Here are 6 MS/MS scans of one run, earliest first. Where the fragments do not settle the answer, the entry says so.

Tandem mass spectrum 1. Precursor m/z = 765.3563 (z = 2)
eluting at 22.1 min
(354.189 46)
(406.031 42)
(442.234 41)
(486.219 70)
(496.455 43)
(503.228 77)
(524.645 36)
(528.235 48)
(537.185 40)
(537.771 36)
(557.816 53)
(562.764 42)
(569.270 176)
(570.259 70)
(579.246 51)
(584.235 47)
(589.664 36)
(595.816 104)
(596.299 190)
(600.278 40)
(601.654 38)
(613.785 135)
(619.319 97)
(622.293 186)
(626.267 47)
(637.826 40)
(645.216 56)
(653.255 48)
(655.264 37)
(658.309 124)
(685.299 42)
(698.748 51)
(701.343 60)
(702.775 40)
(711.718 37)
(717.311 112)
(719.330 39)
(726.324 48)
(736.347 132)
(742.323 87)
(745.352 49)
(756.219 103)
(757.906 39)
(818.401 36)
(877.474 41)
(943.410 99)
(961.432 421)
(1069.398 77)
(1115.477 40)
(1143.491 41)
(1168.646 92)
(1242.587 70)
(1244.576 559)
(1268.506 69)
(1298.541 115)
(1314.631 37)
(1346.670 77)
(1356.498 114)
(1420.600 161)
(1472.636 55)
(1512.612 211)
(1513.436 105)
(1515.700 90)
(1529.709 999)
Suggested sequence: unidentified

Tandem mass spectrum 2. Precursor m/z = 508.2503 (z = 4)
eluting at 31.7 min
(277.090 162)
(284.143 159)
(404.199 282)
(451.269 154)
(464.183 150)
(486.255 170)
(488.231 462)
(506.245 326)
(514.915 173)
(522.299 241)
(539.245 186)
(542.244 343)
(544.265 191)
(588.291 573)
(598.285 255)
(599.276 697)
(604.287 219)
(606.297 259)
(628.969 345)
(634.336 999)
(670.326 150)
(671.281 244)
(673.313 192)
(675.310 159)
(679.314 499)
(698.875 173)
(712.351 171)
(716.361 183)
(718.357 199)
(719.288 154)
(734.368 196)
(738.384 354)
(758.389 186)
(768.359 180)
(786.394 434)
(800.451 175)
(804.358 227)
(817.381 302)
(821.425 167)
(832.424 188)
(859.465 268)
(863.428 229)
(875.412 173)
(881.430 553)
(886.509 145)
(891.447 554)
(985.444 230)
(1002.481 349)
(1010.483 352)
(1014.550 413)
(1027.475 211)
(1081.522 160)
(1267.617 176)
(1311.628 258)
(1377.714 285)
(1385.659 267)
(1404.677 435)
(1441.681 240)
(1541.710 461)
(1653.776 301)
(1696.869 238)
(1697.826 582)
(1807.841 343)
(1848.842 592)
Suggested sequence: FGQGVHHGLSEGW(+3.99)KETEK
Confidence in the match: probable
Other contenders: none close
Calculated monoisotopic mass: 2028.9654 Da | Error: +3.3 ppm | Order not shown by the fragments: F1-Q3, G4-V5, L9-S10, G12-W13, T16-K18
Peak assignments: 634.336 y_5; 1697.826 y_15; 881.430 y_7; 488.231 y_4-H2O; 1541.710 y_13; 1404.677 y_12; 1010.483 y_8; 1002.481 b_10-H2O; 1807.841 y_16-H2O; 506.245 y_4; 1653.776 b_15; 404.199 y_10 3+; 863.428 y_7-H2O; 1267.617 y_11

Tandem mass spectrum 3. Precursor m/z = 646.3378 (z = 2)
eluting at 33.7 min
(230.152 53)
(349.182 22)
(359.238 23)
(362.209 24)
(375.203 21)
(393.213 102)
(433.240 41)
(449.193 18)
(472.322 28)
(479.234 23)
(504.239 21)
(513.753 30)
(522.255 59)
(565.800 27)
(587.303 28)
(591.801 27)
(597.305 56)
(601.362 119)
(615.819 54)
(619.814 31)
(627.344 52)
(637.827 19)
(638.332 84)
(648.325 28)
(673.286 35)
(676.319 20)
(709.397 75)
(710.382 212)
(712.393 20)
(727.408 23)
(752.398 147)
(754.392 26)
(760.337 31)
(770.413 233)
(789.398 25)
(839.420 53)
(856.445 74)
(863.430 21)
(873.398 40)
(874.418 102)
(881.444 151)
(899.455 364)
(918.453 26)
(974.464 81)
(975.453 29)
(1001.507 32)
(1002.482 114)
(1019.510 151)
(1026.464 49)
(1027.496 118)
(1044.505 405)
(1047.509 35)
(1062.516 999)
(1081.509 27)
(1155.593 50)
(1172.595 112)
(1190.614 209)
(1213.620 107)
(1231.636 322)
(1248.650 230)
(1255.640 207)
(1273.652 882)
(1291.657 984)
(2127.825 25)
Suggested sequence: TKYEE(-18.01)EINKR
Confidence in the match: unlikely
Other contenders: TKYEEE(-18.01)INKR, unlikely
Same sequence; the site is what is uncertain.
Peak assignments for the leading candidate: 1062.516 y_8; 1291.657 prec; 1044.505 y_8-H2O; 899.455 y_7; 770.413 y_6; 1190.614 y_9; 881.444 y_7-H2O; 752.398 y_6-H2O; 1172.595 y_9-H2O; 393.213 b_3; 522.255 b_4; 230.152 b_2; 587.303 y_9-NH3 2+; 375.203 b_3-H2O; 504.239 b_4-H2O; 637.827 prec-NH3 2+

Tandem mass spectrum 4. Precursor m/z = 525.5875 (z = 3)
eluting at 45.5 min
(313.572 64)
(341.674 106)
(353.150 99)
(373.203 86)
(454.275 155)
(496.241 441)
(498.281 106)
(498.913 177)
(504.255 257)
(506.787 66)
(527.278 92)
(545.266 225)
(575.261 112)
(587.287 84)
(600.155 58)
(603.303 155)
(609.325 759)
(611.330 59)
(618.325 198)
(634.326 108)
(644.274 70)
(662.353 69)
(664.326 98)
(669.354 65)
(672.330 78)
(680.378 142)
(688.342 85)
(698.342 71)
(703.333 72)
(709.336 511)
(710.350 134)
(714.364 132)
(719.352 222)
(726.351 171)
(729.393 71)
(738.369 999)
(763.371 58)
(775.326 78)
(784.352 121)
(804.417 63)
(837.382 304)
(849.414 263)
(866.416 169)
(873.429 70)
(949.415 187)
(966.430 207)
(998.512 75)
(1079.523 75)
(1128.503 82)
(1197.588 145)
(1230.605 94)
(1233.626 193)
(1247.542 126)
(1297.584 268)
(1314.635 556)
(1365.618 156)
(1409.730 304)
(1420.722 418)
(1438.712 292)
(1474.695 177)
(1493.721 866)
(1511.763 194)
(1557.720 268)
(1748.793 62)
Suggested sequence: M(+15.99)LREYQELM(+31.99)SVK
Confidence in the match: probable
Other contenders: none close
Calculated monoisotopic mass: 1573.7480 Da | Error: -4.7 ppm | Order not shown by the fragments: R3-Y5, M9-K12
Peak assignments: 738.369 y_6; 609.325 y_5; 1314.635 y_10; 709.336 b_5; 496.241 y_4; 1409.730 y_11-H2O; 837.382 b_6; 1297.584 y_10-NH3; 849.414 y_7-NH3; 504.255 prec-CH4SO 3+; 966.430 b_7; 949.415 b_7-NH3; 866.416 y_7; 714.364 y_11 2+; 1079.523 b_8

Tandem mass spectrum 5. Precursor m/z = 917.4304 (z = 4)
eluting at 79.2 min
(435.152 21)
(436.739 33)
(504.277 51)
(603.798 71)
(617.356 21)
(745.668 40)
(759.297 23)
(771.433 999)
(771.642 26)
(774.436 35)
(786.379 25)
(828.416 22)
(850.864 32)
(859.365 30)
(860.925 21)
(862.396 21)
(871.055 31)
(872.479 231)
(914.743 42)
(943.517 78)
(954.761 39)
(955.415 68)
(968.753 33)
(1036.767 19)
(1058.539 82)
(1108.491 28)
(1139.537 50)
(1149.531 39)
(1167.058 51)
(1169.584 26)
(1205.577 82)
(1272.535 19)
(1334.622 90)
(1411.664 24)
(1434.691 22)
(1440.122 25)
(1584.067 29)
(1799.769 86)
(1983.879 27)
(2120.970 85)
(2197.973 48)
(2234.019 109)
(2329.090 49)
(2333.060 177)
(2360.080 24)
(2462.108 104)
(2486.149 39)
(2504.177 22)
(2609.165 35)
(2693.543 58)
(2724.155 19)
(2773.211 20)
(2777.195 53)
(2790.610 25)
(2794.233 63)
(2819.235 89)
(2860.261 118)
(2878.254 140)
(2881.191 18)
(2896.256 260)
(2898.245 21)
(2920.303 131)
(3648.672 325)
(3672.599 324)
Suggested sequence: KNHEEEMKEFSNQVVGQVNVEMDATPGIDLTR plus a sodium ion in place of a proton (+21.982 Da), site not determined
Confidence in the match: possible
Other contenders: none close
Peak assignments: 771.433 y_7; 2896.256 b_25; 872.479 y_8; 2878.254 b_25-H2O; 1058.539 y_10; 943.517 y_9; 2777.195 b_24-H2O; 504.277 y_4; 1139.537 y_21 2+; 2609.165 b_22; 436.739 y_8 2+; 1440.122 b_25-NH3 2+; 617.356 y_5; 2724.155 b_23

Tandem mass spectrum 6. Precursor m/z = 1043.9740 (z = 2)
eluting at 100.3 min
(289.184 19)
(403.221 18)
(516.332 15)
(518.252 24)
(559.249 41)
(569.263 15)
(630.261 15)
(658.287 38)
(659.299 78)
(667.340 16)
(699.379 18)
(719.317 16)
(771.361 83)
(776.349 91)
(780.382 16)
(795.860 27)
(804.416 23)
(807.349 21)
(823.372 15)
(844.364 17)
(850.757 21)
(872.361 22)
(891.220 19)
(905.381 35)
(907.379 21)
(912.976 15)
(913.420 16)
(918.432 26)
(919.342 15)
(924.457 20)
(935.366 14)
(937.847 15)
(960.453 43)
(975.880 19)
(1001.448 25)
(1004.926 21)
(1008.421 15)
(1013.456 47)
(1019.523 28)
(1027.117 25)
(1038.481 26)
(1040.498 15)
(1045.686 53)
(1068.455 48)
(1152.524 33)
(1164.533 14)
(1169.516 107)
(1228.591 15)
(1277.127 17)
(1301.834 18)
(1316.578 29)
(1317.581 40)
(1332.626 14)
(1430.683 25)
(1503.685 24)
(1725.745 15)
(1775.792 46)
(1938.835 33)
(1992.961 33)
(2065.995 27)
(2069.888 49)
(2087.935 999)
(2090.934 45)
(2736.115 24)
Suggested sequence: SPTDWALFTYEGNSN(+0.98)DIR
Confidence in the match: unlikely
Other contenders: none close
Peak assignments: 1169.516 y_10; 776.349 y_7; 771.361 b_7; 1068.455 y_9; 1317.581 y_11 isotope; 658.287 b_6; 905.381 y_8; 1316.578 y_11; 918.432 b_8; 518.252 y_4; 1164.533 b_10-H2O

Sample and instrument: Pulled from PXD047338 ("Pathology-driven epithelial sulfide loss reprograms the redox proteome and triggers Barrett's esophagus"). The sample is from Homo sapiens. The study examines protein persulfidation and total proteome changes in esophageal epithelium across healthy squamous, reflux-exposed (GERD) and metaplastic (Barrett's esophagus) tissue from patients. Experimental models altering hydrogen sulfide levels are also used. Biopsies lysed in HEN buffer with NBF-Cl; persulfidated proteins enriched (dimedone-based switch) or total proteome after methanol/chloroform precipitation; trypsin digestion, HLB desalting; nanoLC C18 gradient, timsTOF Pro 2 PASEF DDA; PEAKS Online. Sample conditions: material: esophageal biopsy. Proteins were subjected to digestion with trypsin. Instrument of acquisition: timsTOF Pro 2.